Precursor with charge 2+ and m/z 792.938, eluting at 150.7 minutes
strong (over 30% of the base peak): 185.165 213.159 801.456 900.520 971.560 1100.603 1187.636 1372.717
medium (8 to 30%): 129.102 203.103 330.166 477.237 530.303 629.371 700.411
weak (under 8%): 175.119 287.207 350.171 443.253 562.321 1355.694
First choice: VIGQSEAVTAVANAVR
Probability correct: 99%
Other contenders: none in contention
Modifications: none
Calculated monoisotopic mass: 1583.8631 Da
Explained intensity: 85%
Protein: Chaperone protein ClpB (clpB, Q88Q71)
Protein positions: 570-585
Organism: Pseudomonas putida
Measured neutral mass: 1583.861 Da
Stretches of unproven order: V1-I2, G3-Q4, A12-V15
What each peak is: 175.12 [y(1) +R]; 530.30 [y(5)]; 629.37 [y(6) +V]; 700.41 [y(7) +A]; 801.46 [y(8) +T]; 900.52 [y(9) +V]; 971.56 [y(10) +A]; 1100.60 [y(11) +E]; 1187.64 [y(12) +S]; 1372.72 [y(14) +GQ]; 213.16 [b(2) +VI]; 1355.69 [y(14)-NH3]; 185.17 [a(2)]

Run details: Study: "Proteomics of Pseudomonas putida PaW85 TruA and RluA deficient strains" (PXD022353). Sampled organism(s): Pseudomonas putida KT2440. Recorded for this sample: strain: PaW85 (KT2440 isogenic); material: whole cells; genotype: truA deletion; medium: M9 glucose + casamino acids; time: mid-log phase. Enzyme: trypsin. The mass spectrometer was LTQ Orbitrap XL.